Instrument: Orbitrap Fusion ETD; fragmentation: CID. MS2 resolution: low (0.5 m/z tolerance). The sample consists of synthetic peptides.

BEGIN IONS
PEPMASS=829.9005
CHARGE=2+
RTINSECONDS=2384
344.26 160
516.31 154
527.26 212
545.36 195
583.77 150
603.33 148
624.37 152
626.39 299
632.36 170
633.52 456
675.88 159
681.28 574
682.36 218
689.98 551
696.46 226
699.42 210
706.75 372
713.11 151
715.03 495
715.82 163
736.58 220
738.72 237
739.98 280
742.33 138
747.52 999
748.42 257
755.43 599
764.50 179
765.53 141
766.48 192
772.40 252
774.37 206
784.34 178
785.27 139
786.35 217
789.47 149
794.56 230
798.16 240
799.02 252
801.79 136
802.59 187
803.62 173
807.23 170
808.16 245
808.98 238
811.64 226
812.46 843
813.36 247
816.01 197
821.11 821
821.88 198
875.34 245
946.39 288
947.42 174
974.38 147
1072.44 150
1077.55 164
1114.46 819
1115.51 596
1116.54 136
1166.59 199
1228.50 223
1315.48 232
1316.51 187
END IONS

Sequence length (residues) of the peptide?
Length: 15 residues.

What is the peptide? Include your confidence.
MVISNPAATHQDIDF (0.99)

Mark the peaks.
y6	774.37
y7	875.34
y8	946.39
y10	1114.46
y11	1228.50
y12	1315.48
y13++	715.03
y14++	764.50
b3	344.26
b5	545.36
b8	784.34
b12++	633.52
b13++	689.98
b14++	747.52
b5-H2O	527.26
b6-H2O	624.37
b8-H2O	766.48
p-H2O++	821.11
y8 iso1	947.42
y10 iso1	1115.51
y12 iso1	1316.51

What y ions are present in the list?
y6, y7, y8, y10, y11, y12, y13 and y14.

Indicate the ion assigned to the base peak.
At m/z 747.52 the ion is b14++, which denotes the first 14 residues (MVISNPAATHQDID), charge 2+.

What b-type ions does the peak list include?
b3, b5, b8, b12, b13 and b14.